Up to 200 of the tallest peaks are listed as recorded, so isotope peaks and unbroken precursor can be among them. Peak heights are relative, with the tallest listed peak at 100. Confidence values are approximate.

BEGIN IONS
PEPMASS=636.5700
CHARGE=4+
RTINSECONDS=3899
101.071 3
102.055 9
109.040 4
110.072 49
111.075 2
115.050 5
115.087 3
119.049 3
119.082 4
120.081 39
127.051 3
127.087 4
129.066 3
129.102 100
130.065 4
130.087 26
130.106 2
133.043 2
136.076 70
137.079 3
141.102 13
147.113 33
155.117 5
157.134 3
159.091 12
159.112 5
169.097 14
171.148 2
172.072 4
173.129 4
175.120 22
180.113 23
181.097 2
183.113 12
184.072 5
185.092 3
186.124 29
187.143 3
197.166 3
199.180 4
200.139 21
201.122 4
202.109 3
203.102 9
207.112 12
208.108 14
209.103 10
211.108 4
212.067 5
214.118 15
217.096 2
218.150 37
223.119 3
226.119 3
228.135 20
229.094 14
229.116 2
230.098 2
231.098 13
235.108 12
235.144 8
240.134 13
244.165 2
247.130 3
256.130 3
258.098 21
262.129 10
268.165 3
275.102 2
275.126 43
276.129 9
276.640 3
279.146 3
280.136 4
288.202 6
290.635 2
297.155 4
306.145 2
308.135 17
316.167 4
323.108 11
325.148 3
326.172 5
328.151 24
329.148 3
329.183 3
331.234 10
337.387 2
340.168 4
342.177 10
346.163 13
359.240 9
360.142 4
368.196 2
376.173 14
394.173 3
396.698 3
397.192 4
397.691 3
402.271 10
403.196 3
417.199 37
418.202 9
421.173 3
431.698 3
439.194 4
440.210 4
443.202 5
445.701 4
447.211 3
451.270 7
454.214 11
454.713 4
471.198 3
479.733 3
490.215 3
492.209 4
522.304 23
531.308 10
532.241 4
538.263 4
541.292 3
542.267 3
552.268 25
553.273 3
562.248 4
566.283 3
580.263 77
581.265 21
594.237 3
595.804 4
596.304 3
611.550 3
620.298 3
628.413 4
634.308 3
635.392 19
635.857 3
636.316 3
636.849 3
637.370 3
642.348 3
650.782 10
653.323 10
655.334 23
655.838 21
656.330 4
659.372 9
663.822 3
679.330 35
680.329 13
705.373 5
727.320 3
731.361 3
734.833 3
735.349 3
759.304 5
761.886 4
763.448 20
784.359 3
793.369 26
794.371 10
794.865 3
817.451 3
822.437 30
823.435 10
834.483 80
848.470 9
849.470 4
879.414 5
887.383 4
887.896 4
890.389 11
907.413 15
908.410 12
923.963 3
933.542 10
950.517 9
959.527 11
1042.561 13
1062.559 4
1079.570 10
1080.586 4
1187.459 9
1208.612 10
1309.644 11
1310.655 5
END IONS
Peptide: HHAAYVNNLN[Deamidated]VTEEKYQEALAK [probable]; alternatively HHAAYVNNLNVTEEKYQEALAK isolated at M+1 [unlikely]
Modified residues: deamidation on N10
Error: +2.2 ppm
Protein: Superoxide dismutase [Mn], mitochondrial (SOD2, P04179)
Residues: 54-75
Precursor neutral mass: 2542.251 Da
Order not fixed by the main ion series: L9-V11
Assigned peaks for the first candidate: 147.113 [y1], 218.150 [y2], 331.234 [y3], 402.271 [y4], 531.308 [y5], 659.372 [y6], 822.437 [y7], 950.517 [y8], 1079.570 [y9], 1208.612 [y10], 1309.644 [y11], 655.334 [y11++], 275.126 [b2], 346.163 [b3], 417.199 [b4], 209.103 [b4++], 580.263 [b5], 290.635 [b5++], 679.330 [b6], 340.168 [b6++], 793.369 [b7], 397.192 [b7++], 907.413 [b8], 454.214 [b8++], 129.102 [y1-H2O], 130.087 [y1-NH3], 200.139 [y2-H2O], 201.122 [y2-NH3], 642.348 [y6-NH3], 1062.559 [y9-NH3], 595.804 [y10-H2O++], 923.963 [y16-H2O++], 328.151 [b3-H2O], 562.248 [b5-H2O], 890.389 [b8-NH3], 445.701 [b8-NH3++], 247.130 [a2], 552.268 [a5], 186.124 [internal-VN-CO], 203.102 [internal-TE-CO], 207.112 [internal-AY-CO], 214.118 [internal-VN], 228.135 [internal-NL], 229.094 [internal-NN], 231.098 [internal-TE], 235.108 [internal-AY], 306.145 [internal-AAY], 342.177 [internal-NNL], 360.142 [internal-TEE], 421.173 [internal-YQE], 443.202 [internal-HAAY], 492.209 [internal-YQEA], 101.071 [immonium Q], 102.055 [immonium E], 110.072 [immonium H], 136.076 [immonium Y], 111.075 [immonium H isotope], 130.106 [y1-H2O isotope], 137.079 [immonium Y isotope], 230.098 [internal-NN isotope], 276.129 [b2 isotope], 397.691 [b7++ isotope], 418.202 [b4 isotope], 454.713 [b8++ isotope], 553.273 [a5 isotope], 581.265 [b5 isotope], 596.304 [y10-H2O++ isotope], 655.838 [y11++ isotope], 680.329 [b6 isotope], 794.371 [b7 isotope], 823.435 [y7 isotope], 908.410 [b8 isotope], 1310.655 [y11 isotope]

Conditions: Species: Homo sapiens. Sample details: material: fibroblast cells; treatment: interleukin 1-beta; extract: nuclear protein fraction; method: data-dependent LC-MS/MS, Q Exactive, label-free. Enzymatic digestion was performed using trypsin. Ions fragmented via HCD.